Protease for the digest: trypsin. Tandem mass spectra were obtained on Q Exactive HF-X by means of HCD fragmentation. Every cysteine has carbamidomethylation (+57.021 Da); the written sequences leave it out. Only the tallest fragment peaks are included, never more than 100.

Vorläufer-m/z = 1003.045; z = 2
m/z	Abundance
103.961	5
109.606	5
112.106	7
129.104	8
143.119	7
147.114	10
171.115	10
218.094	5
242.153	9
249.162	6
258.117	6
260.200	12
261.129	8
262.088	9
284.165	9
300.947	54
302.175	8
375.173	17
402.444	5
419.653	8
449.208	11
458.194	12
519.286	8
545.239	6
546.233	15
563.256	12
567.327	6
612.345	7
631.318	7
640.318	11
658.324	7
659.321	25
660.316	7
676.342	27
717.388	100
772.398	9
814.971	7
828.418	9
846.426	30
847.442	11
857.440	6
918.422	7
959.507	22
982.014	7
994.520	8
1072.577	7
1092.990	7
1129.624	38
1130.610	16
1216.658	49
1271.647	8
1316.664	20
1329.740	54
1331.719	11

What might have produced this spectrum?
STLM(+15.99)NILSGLLEPTSGDIK
Confidence: 99%

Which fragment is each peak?
129.104 = y1-H2O | 143.119 = int GL-CO | 147.114 = y1 | 171.115 = int GL | 260.200 = y2 | 261.129 = int LM(+15.99) | 262.088 = int M(+15.99)N | 284.165 = b3-H2O | 302.175 = b3 | 375.173 = int LM(+15.99)N | 449.208 = b4 | 458.194 = int PTSGD | 519.286 = y5 | 545.239 = b5-H2O | 546.233 = b5-NH3 | 563.256 = b5 | 612.345 = b6-CH4SO | 658.324 = b6-H2O | 659.321 = b6-NH3 | 676.342 = b6 | 717.388 = y7 | 772.398 = b7-NH3 | 828.418 = y8-H2O | 846.426 = y8 | 959.507 = y9 | 994.520 = p-NH3²⁺ | 1129.624 = y11 | 1216.658 = y12 | 1329.740 = y13

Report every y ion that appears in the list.
y1, y2, y5, y7, y8, y9, y11, y12 and y13.

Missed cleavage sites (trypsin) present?
Zero.